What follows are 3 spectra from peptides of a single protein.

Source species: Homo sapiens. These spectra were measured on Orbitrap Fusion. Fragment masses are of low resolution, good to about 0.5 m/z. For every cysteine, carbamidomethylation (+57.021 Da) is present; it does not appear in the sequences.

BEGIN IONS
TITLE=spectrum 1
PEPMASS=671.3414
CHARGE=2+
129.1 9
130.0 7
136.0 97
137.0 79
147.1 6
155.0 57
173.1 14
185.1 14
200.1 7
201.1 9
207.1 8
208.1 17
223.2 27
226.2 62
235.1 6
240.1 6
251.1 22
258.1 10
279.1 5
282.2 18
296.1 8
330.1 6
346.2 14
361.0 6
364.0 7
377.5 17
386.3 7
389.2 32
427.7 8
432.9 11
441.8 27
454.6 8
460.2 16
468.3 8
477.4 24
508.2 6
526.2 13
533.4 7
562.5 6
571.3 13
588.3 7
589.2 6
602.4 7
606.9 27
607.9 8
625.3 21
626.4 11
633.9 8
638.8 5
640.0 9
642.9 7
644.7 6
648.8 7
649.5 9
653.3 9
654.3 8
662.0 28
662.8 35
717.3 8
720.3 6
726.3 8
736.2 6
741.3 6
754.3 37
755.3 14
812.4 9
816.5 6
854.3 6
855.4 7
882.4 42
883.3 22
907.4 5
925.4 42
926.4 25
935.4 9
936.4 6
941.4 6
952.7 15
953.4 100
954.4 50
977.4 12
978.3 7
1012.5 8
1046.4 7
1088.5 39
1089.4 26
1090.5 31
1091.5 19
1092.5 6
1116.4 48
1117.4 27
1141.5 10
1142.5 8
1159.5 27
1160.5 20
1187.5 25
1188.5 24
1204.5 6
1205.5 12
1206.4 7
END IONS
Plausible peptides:
* ER(+10)TEVEQAYAK(+8), probability 99%
Marked peaks: 136.0 imm Y, 155.0 y(1), 208.1 y(2)-H2O, 226.2 y(2), 279.1 b(2)-NH3, 296.1 b(2), 389.2 y(3), 441.8 b(7)++, 460.2 y(4), 477.4 b(8)++, 508.2 b(4)-H2O, 526.2 b(4), 571.3 y(5)-NH3, 588.3 y(5), 606.9 y(10)++, 625.3 b(5), 626.4 b(5) M+1, 717.3 y(6), 726.3 a(6), 736.2 b(6)-H2O, 754.3 b(6), 755.3 b(6) M+1, 816.5 y(7), 854.3 a(7), 882.4 b(7), 883.3 b(7) M+1, 935.4 b(8)-H2O, 953.4 b(8), 954.4 b(8) M+1, 1046.4 y(9), 1116.4 b(9), 1117.4 b(9) M+1, 1159.5 a(10), 1187.5 b(10), 1188.5 b(10) M+1

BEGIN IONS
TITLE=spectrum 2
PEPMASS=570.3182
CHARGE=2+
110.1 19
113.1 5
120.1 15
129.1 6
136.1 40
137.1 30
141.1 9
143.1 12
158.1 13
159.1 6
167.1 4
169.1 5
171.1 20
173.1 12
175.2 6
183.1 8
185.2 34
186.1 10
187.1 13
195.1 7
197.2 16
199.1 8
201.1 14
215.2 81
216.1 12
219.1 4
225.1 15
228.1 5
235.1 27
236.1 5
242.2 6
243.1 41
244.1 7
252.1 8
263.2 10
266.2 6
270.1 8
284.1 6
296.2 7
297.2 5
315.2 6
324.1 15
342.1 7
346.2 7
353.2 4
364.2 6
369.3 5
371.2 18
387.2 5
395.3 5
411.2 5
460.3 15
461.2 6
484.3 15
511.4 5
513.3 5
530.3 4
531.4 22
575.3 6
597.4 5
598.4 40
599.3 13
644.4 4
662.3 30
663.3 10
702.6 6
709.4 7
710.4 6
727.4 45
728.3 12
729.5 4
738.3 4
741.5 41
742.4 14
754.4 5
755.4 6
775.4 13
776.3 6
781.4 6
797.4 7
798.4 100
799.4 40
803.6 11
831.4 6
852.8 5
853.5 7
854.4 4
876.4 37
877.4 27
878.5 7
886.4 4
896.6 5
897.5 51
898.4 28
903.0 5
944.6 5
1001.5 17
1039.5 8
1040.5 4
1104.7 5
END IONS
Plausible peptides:
* ELVAENLSVR(+10), probability 99%
Marked peaks: 167.1 y(1)-H2O, 185.2 y(1), 215.2 a(2), 225.1 b(2)-H2O, 243.1 b(2), 266.2 y(2)-H2O, 284.1 y(2), 324.1 b(3)-H2O, 342.1 b(3), 353.2 y(3)-H2O, 364.2 y(6)++, 371.2 y(3), 395.3 b(4)-H2O, 484.3 y(4), 598.4 y(5), 599.3 y(5) M+1, 709.4 y(6)-H2O, 727.4 y(6), 728.3 y(6) M+1, 781.4 y(7)-NH3, 798.4 y(7), 799.4 y(7) M+1, 897.5 y(8), 898.4 y(8) M+1

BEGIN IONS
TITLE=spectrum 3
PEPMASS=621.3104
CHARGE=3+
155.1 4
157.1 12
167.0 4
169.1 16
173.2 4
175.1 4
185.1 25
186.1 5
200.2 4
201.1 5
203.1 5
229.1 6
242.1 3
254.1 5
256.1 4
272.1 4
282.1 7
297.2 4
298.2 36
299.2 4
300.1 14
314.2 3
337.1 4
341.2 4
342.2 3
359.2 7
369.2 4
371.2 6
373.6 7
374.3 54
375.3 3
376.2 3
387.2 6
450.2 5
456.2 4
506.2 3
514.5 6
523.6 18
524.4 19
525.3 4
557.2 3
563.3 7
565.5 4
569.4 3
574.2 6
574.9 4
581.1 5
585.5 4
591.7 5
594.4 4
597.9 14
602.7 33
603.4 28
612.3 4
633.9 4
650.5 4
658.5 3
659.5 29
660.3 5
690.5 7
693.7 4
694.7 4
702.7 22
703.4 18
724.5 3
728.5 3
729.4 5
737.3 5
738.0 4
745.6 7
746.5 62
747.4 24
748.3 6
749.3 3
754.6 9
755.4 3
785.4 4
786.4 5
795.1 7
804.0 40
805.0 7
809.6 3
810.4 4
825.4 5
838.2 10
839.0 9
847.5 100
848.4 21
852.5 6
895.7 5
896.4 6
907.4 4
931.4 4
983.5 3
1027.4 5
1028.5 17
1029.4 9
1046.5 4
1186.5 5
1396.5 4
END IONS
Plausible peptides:
* APSDSSLGTPSDGR(+10)PELR(+10), probability 99%
Marked peaks: 169.1 b(2), 185.1 y(1), 256.1 b(3), 298.2 y(2), 371.2 b(4), 374.3 y(6)++, 523.6 y(9)++, 524.4 y(4), 525.3 y(4) M+1, 597.9 y(17)+++, 602.7 y(11)++, 659.5 y(12)++, 690.5 y(5), 702.7 y(13)++, 729.4 y(6)-H2O, 746.5 y(14)++, 804.0 y(15)++, 847.5 y(16)++, 1028.5 y(9)-H2O, 1029.4 y(9)-H2O M+1, 1046.5 y(9)

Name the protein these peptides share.
Cdc42-interacting protein 4 (TRIP10, Q15642).

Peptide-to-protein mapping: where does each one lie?
ERTEVEQAYAK (34-44), ELVAENLSVR (88-97), APSDSSLGTPSDGRPELR (294-311).

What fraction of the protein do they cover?
6%, that is 39 of 601 residues.